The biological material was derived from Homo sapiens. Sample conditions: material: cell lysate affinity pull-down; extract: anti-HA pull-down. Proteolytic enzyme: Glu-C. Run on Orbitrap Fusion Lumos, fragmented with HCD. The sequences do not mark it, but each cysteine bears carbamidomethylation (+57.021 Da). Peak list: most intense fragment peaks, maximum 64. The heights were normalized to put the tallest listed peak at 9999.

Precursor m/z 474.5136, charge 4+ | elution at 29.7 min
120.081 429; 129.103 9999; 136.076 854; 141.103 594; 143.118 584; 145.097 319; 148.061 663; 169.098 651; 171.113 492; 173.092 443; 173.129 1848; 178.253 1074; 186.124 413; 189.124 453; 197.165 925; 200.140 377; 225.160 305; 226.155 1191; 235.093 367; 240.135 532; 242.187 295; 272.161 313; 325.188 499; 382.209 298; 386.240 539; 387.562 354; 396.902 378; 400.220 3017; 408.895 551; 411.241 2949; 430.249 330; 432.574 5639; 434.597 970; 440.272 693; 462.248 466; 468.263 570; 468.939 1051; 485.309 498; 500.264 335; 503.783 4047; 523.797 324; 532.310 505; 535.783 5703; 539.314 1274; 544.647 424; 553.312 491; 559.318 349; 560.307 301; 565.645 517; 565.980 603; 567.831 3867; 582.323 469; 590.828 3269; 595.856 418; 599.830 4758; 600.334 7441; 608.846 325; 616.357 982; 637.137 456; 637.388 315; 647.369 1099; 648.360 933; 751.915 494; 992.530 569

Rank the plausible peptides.
#1 SLKGVDPKFLRNM[Oxidation]RFA [99%]

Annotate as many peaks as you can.
462.248: y7^2 | 535.783: y8^2 | 599.830: y9^2 | 400.220: y9^3 | 648.360: y10^2 | 432.574: y10^3 | 565.645: y14^3 | 386.240: b4 | 485.309: b5 | 600.334: b6 | 751.915: b13^2 | 430.249: y7-CH4SO^2 | 503.783: y8-CH4SO^2 | 567.831: y9-CH4SO^2 | 616.357: y10-CH4SO^2 | 582.323: b6-H2O | 173.129: a2 | 120.081: F immonium | 565.980: y14^3 iso1